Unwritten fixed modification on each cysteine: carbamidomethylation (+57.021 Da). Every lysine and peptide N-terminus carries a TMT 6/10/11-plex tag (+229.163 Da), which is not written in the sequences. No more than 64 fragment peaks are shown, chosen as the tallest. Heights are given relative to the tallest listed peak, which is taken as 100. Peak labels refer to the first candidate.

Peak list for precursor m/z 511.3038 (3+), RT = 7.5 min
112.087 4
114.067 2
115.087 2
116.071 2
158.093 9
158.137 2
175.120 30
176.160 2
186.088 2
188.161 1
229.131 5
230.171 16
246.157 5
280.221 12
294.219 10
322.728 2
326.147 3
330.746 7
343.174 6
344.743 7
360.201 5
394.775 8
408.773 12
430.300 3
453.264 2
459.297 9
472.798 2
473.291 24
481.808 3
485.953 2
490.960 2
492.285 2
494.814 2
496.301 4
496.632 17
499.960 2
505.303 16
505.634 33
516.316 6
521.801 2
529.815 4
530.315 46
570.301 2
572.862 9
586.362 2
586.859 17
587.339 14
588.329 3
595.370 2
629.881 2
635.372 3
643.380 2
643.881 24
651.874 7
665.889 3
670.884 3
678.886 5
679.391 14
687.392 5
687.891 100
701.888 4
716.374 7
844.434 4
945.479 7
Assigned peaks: 112.087 = R-NH3 immonium, 158.093 = y1-NH3, 175.120 = y1, 186.088 = internal-NA, 229.131 = y2-NH3, 230.171 = whole tag, 246.157 = y2, 294.219 = b1²⁺, 343.174 = y3-NH3, 344.743 = b2²⁺, 360.201 = y3, 408.773 = b3²⁺, 505.303 = prec-H2O³⁺, 505.634 = prec-NH3³⁺, 521.801 = b5-NH3²⁺, 530.315 = b5²⁺, 570.301 = y5-NH3, 586.859 = b6²⁺, 635.372 = b7-NH3²⁺, 643.881 = b7²⁺, 670.884 = b8-NH3²⁺, 716.374 = y6, 844.434 = y7, 945.479 = y8
Best candidate: KTQENINAR
Estimated confidence: very high
Runners-up: none
Mods: only the fixed ones
Molecular formula: C59[13C]8H116N18[15N]2O20
Precursor mass error: +0.8 ppm
Intensity explained: 48%
Species: Chlamydomonas reinhardtii
Residues the ladder does not order: E4-N5

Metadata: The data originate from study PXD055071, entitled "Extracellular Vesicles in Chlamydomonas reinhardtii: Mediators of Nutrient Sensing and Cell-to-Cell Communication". Sample: Chlamydomonas reinhardtii. Recorded for this sample: material: extracellular vesicles from culture medium. Digest: trypsin. Setup: Orbitrap Fusion, HCD.